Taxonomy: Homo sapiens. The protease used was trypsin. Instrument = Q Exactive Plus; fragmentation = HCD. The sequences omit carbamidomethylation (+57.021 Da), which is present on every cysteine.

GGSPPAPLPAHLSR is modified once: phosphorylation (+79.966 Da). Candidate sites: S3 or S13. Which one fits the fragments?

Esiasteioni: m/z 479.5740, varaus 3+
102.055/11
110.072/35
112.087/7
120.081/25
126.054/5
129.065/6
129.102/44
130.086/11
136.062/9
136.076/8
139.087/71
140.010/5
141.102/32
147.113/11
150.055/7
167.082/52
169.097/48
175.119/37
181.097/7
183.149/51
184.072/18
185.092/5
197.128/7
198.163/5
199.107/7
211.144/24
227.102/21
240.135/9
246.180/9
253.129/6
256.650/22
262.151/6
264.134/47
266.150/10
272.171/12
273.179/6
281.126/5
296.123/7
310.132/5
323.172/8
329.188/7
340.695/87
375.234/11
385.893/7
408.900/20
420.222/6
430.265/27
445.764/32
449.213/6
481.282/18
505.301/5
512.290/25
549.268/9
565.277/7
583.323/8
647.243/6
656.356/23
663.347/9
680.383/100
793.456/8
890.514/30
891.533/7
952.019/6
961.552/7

The location is S3: GGS[Phospho]PPAPLPAHLSR. Placement on S3 fits y6^2+ at 340.695, y8^2+ at 445.764 and y6 at 680.383; placement on S13 does not.

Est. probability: 0.99
Marked peaks: 110.07 immonium H | 112.09 immonium R-17 | 175.12 y1 | 184.07 b3-98 | 256.65 y4^2+ | 262.15 y2 | 266.15 internal-PPA | 281.13 b4-98 | 340.70 y6^2+ | 375.23 y3 | 385.89 y11^3+ | 445.76 y8^2+ | 449.21 b6-98 | 481.28 y9^2+ | 512.29 y4 | 583.32 y5 | 680.38 y6 | 890.51 y8 | 961.55 y9